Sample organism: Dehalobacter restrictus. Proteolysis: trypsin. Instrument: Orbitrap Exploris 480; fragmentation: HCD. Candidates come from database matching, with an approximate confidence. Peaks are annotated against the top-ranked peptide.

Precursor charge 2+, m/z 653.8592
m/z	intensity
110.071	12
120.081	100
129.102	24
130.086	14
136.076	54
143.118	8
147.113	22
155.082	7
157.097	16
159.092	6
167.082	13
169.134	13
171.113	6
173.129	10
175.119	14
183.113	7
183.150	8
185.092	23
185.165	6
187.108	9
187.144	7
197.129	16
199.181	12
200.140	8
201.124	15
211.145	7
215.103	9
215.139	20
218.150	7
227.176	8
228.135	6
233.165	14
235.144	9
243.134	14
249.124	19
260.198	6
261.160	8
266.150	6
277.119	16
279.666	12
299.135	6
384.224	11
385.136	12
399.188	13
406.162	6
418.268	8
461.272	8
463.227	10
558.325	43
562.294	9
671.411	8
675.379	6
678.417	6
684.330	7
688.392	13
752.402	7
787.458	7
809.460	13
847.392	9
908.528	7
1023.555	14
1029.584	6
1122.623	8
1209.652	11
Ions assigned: 120.08 -> F immonium; 129.10 -> y1-H2O; 185.09 -> b2; 147.11 -> y1; 157.10 -> a2; 201.12 -> y2-NH3; 1023.56 -> y9; 130.09 -> y1-NH3; 399.19 -> b4; 809.46 -> y7; 167.08 -> b2-H2O; 1209.65 -> y11; 200.14 -> y2-H2O; 418.27 -> y4; 1122.62 -> y10; 908.53 -> y8; 218.15 -> y2; 678.42 -> y6; 266.15 -> b3-H2O
Possible sequences: {"PSVDVMFLSLAK": "90%"}
Precursor error: +2.7 ppm
Order not fixed by the main ion series: F7-L8, S9-L10